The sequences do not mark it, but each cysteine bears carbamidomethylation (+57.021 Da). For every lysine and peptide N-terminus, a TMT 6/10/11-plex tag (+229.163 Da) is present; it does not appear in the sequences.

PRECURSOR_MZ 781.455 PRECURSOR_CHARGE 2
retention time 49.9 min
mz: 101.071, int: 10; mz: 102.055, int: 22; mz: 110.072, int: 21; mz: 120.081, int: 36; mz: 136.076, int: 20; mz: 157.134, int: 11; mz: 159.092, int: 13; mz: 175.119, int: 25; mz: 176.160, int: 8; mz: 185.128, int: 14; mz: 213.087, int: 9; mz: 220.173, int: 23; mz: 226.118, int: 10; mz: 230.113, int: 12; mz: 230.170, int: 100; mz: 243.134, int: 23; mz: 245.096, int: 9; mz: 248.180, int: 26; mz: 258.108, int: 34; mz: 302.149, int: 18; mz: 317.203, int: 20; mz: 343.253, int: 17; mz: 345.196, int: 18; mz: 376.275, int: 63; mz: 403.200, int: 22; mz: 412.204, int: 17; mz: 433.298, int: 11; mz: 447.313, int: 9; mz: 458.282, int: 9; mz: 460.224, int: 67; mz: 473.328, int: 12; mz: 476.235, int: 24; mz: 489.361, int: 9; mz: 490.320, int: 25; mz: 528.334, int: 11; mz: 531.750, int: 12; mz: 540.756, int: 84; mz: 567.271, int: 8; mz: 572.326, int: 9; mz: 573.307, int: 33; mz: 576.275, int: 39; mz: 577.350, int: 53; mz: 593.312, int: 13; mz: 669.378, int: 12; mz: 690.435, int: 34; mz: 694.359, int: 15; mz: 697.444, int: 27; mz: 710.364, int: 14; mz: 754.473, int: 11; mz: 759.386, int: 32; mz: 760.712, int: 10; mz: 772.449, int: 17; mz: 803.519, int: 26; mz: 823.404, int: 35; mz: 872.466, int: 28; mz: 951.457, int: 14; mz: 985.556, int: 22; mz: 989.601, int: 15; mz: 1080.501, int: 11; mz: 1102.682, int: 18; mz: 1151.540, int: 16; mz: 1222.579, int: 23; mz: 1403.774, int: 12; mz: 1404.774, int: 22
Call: DN(deam)LWLLSGGK
Match confidence: 99%
Share of listed intensity explained: 41%
Cleavages seen: 9 of 9
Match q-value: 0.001
Source protein: Chromosome partitioning protein ParA (DQK91_01730, A0A6P1ZQX6)
Residues: 114-123
Fragment ions:
  376.275 y1
  433.298 y2
  490.320 y3
  577.350 y4
  690.435 y5
  803.519 y6
  989.601 y7
  1102.682 y8
  345.196 b1
  460.224 b2
  573.307 b3
  759.386 b4
  872.466 b5
  985.556 b6
  317.203 a1
  772.449 precursor-H2O^2
  159.092 Imm-W
  230.170 tag ion

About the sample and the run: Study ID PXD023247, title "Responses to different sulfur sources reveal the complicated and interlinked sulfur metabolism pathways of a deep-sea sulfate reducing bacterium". The biological material was derived from Oceanidesulfovibrio marinus. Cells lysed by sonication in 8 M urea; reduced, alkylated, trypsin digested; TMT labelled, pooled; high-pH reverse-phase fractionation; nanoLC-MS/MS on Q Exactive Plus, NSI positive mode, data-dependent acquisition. Sample conditions: run type: fraction series; strain: CS1; material: cells. Enzyme used for proteolysis: trypsin. Spectra from Q Exactive Plus, fragmentation method HCD.